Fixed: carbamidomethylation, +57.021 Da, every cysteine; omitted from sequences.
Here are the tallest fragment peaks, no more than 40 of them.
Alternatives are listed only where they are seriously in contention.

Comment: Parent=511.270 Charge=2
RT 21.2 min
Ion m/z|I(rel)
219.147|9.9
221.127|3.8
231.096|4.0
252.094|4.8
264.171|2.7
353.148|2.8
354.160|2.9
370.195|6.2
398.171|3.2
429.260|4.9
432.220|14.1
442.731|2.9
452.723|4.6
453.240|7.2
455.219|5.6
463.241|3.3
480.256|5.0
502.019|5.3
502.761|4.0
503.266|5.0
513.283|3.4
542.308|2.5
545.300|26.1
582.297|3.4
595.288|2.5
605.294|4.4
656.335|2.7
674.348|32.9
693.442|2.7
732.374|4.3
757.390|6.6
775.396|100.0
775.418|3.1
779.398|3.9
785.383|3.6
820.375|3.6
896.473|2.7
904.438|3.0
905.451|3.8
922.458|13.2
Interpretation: VFTEIEQR
Confidence: 99%
Also possible: n/a
PTMs: none
Calculated mass: 1020.5240 Da
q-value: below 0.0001
Protein: Holo-[acyl-carrier-protein] synthase (acpS, Q57E83)
Location: 30-37
Organism: Brucella abortus
Precursor neutral mass: 1020.525 Da
Annotated peaks: 219.147 [a2+], 231.096 [internal TE], 432.220 [y3+], 502.761 [p-NH3++], 503.266 [p-NH3++ M+1], 545.300 [y4+], 656.335 [y5-H2O+], 674.348 [y5+], 757.390 [y6-H2O+], 775.396 [y6+], 922.458 [y7+]

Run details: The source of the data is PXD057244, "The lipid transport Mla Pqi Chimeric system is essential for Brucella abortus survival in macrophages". The sample material stems from Brucella abortus. Recorded for this sample: material: cell lysate; extract: Strep-tag affinity pull-down of MpcA (MagStrep XT beads). The proteins underwent trypsin digestion. Instrument = timsTOF Pro.